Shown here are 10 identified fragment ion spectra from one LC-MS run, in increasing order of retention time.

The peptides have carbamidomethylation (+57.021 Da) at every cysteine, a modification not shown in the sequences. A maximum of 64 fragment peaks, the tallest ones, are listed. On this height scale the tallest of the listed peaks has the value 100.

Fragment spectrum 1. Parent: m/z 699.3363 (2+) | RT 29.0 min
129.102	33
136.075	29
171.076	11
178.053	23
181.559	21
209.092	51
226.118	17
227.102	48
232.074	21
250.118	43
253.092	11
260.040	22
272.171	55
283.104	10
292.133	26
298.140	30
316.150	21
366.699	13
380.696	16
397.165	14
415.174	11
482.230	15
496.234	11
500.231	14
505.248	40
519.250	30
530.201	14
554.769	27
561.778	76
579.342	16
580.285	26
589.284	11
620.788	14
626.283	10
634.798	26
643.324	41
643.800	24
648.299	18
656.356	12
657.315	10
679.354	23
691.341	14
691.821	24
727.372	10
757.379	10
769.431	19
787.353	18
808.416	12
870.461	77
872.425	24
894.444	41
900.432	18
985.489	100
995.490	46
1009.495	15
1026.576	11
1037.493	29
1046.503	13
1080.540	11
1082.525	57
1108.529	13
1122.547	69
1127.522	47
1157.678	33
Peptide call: (ac)-TTASTSQVRQNY 90%
Modifications: acetylation on the N-terminus
Precursor error: -0.2 ppm
Order not shown by the fragments: T1-A3, S6-Q7, R9-Y12
Assignments: 136.075 -> Y immonium; 227.102 -> b2-H2O; 298.140 -> b3-H2O; 316.150 -> b3; 580.285 -> y4; 679.354 -> y5; 894.444 -> y7; 995.490 -> y8; 1082.525 -> y9

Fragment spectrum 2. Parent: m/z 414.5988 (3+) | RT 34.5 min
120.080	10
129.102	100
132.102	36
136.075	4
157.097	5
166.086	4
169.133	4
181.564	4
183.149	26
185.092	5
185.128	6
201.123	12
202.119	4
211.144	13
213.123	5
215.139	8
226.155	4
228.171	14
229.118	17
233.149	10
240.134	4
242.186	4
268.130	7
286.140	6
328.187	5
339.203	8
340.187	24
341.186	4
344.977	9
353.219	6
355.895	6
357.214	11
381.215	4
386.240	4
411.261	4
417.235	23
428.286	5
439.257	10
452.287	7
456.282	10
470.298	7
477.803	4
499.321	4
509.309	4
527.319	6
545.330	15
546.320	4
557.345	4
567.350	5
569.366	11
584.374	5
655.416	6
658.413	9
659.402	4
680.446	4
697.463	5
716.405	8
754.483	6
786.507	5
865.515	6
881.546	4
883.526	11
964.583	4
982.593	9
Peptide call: KVEVKIKPSTL 99%
Modifications: none
Precursor error: -0.7 ppm
Order not shown by the fragments: P8-S9
Assignments: 132.102 -> y1; 211.144 -> b2-NH3; 215.139 -> y2-H2O; 228.171 -> b2; 233.149 -> y2; 268.130 -> int(PST-H2O); 286.140 -> int(PST); 328.187 -> int(VEV); 339.203 -> b3-H2O; 340.187 -> b3-NH3; 357.214 -> b3; 417.235 -> y4; 428.286 -> a4; 439.257 -> b4-NH3; 456.282 -> b4; 470.298 -> int(EVKI); 527.319 -> y5-H2O; 545.330 -> y5; 557.345 -> y10 2+; 567.350 -> b5-NH3; 584.374 -> b5; 658.413 -> y6; 697.463 -> b6; 786.507 -> y7

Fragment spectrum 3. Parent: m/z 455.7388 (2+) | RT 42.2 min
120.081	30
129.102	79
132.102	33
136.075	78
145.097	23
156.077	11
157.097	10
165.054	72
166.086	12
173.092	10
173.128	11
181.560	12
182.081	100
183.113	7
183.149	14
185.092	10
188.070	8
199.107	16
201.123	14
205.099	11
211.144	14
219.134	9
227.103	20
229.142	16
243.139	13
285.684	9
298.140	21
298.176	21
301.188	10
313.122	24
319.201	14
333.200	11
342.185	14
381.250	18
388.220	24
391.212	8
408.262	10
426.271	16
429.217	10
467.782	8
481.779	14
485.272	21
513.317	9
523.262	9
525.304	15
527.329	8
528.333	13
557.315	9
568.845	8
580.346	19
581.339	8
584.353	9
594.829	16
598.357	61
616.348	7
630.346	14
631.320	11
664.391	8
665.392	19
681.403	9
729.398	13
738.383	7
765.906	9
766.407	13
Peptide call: TAKSPLMY 99%
Modifications: none
Precursor error: +0.1 ppm
Order not shown by the fragments: T1-A2
Assignments: 136.075 -> Y immonium; 145.097 -> a2; 173.092 -> b2; 182.081 -> y1; 243.139 -> b5 2+; 298.176 -> int(SPL); 301.188 -> b3; 313.122 -> y2; 342.185 -> int(PLM); 388.220 -> b4; 426.271 -> int(KSPL); 429.217 -> int(SPLM); 485.272 -> b5; 523.262 -> y4; 580.346 -> b6-H2O; 598.357 -> b6; 729.398 -> b7; 738.383 -> y6

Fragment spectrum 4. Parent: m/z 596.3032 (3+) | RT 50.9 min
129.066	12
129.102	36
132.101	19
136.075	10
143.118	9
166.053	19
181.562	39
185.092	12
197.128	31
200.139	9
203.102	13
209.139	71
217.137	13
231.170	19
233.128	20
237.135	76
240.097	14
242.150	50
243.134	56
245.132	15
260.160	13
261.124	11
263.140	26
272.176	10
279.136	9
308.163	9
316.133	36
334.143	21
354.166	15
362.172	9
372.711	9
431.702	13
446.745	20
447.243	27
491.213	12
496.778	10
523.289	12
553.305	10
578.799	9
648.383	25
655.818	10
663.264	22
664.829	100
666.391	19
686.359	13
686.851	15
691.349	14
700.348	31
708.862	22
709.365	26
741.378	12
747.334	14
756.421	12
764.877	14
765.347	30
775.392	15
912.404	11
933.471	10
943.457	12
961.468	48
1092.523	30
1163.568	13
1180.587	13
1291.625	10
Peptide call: HVSTKLPYTEGDAQQL 99%
Modifications: none
Precursor error: -1.1 ppm
Order not shown by the fragments: H1-V2, S3-K5, P7-E10, G11-D12
Assignments: 132.101 -> y1; 136.075 -> Y immonium; 209.139 -> a2; 237.135 -> b2; 242.150 -> y2-H2O; 243.134 -> y2-NH3; 260.160 -> y2; 362.172 -> int(PYT); 491.213 -> int(PYTE); 553.305 -> b5; 578.799 -> b10 2+; 648.383 -> b6-H2O; 655.818 -> b12-H2O 2+; 663.264 -> int(PYTEGD); 664.829 -> b12 2+; 666.391 -> b6; 691.349 -> b13-H2O 2+; 700.348 -> b13 2+

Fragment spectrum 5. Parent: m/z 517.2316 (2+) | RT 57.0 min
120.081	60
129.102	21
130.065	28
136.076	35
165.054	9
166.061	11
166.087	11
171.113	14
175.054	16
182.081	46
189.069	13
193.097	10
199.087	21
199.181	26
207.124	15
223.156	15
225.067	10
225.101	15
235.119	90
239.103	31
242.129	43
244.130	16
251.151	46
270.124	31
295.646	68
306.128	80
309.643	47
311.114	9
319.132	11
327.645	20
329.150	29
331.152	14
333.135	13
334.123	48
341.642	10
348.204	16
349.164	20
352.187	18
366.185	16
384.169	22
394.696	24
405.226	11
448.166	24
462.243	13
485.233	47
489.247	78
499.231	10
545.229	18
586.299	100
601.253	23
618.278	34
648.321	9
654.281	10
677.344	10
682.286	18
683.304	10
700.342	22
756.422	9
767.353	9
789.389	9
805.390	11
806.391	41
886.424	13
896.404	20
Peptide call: M(ox)WNPHLGY 99%
Modifications: oxidation on M1
Precursor error: -0.1 ppm
Order not shown by the fragments: none
Assignments: 136.076 -> Y immonium; 182.081 -> y1; 239.103 -> y2; 270.124 -> b2-CH4SO; 306.128 -> a2; 334.123 -> b2; 341.642 -> b5 2+; 348.204 -> int(PHL); 349.164 -> int(NPH); 352.187 -> y3; 384.169 -> b3-CH4SO; 405.226 -> int(PHLG); 448.166 -> b3; 462.243 -> int(NPHL); 485.233 -> precursor-CH4SO 2+; 489.247 -> y4; 586.299 -> y5; 618.278 -> b5-CH4SO; 700.342 -> y6; 886.424 -> y7

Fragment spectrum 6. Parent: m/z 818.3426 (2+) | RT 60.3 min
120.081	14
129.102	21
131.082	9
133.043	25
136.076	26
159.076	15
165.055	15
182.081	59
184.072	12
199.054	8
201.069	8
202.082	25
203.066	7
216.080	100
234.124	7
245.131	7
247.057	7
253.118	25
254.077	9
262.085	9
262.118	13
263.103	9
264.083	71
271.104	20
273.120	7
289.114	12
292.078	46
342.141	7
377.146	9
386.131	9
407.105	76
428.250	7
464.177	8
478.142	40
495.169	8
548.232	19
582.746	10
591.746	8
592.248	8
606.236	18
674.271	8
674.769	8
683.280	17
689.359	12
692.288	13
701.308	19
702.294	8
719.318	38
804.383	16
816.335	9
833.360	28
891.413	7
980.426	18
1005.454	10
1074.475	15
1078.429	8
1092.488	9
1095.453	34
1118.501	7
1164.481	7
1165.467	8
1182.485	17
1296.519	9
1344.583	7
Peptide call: CMDAKINFDSNSAY 99%
Modifications: only the fixed ones
Precursor error: +0.1 ppm
Order not shown by the fragments: C1-M2
Assignments: 120.081 -> F immonium; 131.082 -> int(SA-CO); 133.043 -> a1; 136.076 -> Y immonium; 159.076 -> int(SA); 182.081 -> y1; 184.072 -> int(SN-H2O); 202.082 -> int(SN); 203.066 -> int(DS); 234.124 -> int(NF-CO); 253.118 -> y2; 262.118 -> int(NF); 263.103 -> int(FD); 264.083 -> a2; 271.104 -> int(SNS-H2O); 273.120 -> int(NSA); 289.114 -> int(SNS); 292.078 -> b2; 377.146 -> int(NFD); 407.105 -> b3; 428.250 -> int(DAKI); 464.177 -> int(NFDS); 478.142 -> b4; 548.232 -> b9 2+; 582.746 -> b10-H2O 2+; 591.746 -> b10 2+; 592.248 -> b10 2+ isotope; 606.236 -> b5; 683.280 -> b12-H2O 2+; 692.288 -> b12 2+; 701.308 -> b6-H2O; 702.294 -> b6-NH3; 719.318 -> b6; 816.335 -> b7-NH3; 833.360 -> b7; 980.426 -> b8; 1078.429 -> b9-NH3; 1095.453 -> b9; 1164.481 -> b10-H2O; 1165.467 -> b10-NH3; 1182.485 -> b10; 1296.519 -> b11; 1344.583 -> y12

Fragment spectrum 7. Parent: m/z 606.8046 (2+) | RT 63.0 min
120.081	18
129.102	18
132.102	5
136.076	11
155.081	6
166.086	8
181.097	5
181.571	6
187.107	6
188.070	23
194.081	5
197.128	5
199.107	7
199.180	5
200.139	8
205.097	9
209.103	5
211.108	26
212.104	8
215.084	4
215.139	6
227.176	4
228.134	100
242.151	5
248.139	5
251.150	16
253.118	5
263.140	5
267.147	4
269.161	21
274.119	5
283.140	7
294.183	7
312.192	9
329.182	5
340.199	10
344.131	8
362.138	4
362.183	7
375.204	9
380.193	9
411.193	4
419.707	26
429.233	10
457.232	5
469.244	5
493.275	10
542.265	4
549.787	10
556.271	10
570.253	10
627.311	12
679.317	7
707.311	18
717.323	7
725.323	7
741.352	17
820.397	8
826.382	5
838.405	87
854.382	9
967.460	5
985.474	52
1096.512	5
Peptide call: VQFPNASEAHL 99%
Modifications: none
Precursor error: +1.0 ppm
Order not shown by the fragments: V1-Q2
Assignments: 120.081 -> F immonium; 132.102 -> y1; 200.139 -> a2; 209.103 -> int(AH); 211.108 -> b2-NH3; 212.104 -> int(PN); 228.134 -> b2; 251.150 -> y2-H2O; 269.161 -> y2; 283.140 -> int(PNA); 340.199 -> y3; 375.204 -> b3; 411.193 -> y8-NH3 2+; 419.707 -> y8 2+; 469.244 -> y4; 556.271 -> y5; 570.253 -> int(PNASEA); 627.311 -> y6; 741.352 -> y7; 820.397 -> y8-H2O; 838.405 -> y8; 967.460 -> y9-H2O; 985.474 -> y9; 1096.512 -> y10-NH3

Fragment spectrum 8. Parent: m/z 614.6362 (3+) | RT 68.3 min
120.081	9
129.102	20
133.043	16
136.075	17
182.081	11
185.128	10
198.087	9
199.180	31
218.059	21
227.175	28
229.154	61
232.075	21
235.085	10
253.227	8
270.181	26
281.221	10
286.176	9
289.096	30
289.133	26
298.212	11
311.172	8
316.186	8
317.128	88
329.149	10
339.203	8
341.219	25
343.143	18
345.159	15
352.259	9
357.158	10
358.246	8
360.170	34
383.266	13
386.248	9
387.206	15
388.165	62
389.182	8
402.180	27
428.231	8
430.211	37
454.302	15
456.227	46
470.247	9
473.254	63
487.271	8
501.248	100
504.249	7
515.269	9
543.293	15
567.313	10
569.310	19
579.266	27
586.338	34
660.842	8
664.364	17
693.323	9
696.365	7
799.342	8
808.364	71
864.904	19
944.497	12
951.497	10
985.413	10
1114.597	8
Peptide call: IITELDEREREEFY 90%
Modifications: none
Precursor error: +1.3 ppm
Order not shown by the fragments: T3-E4, L5-D6, E7-E12
Assignments: 120.081 -> F immonium; 136.075 -> Y immonium; 182.081 -> y1; 199.180 -> a2; 227.175 -> b2; 329.149 -> y2; 579.266 -> y8 2+; 693.323 -> y10 2+; 808.364 -> y12 2+; 864.904 -> y13 2+

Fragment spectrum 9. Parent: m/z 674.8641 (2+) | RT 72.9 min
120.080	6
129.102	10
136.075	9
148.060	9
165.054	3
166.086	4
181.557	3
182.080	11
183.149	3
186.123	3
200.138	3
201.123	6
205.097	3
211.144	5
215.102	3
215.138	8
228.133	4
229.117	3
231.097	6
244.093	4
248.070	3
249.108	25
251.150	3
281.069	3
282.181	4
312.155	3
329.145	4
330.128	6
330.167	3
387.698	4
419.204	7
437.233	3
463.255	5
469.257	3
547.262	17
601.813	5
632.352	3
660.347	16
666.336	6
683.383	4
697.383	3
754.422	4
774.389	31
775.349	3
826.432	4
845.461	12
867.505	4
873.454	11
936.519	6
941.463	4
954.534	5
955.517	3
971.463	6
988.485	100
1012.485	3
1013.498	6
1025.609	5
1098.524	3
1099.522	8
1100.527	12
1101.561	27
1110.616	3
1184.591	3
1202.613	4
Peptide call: LRLQGDALSVGGY 90%
Modifications: none
Precursor error: -0.8 ppm
Order not shown by the fragments: L1-D6, V10-G11
Assignments: 136.075 -> Y immonium; 182.080 -> y1; 469.257 -> b9-NH3 2+; 666.336 -> y7; 683.383 -> b6; 754.422 -> b7; 867.505 -> b8; 936.519 -> b9-H2O; 954.534 -> b9; 1110.616 -> b11

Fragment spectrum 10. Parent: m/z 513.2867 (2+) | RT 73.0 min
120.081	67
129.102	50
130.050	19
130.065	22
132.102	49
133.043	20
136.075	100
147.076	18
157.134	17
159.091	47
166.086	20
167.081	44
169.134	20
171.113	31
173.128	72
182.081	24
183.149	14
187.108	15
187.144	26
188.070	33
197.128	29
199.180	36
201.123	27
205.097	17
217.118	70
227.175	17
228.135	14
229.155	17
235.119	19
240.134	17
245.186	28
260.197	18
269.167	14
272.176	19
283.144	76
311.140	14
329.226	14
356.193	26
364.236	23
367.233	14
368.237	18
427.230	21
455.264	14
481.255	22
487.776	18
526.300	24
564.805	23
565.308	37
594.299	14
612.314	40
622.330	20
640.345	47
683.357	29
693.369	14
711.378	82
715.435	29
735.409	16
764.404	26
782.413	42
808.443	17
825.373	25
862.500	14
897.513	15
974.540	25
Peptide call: YFEVVQKL 95%
Modifications: none
Precursor error: -0.5 ppm
Order not shown by the fragments: E3-Q6
Assignments: 120.081 -> F immonium; 132.102 -> y1; 136.075 -> Y immonium; 260.197 -> y2; 283.144 -> a2; 311.140 -> b2; 715.435 -> y6; 862.500 -> y7

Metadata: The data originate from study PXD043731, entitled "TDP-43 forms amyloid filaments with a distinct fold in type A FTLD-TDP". The sample was obtained from Homo sapiens. Enzyme used for proteolysis: chymotrypsin. Data were collected with HCD fragmentation on Orbitrap Eclipse.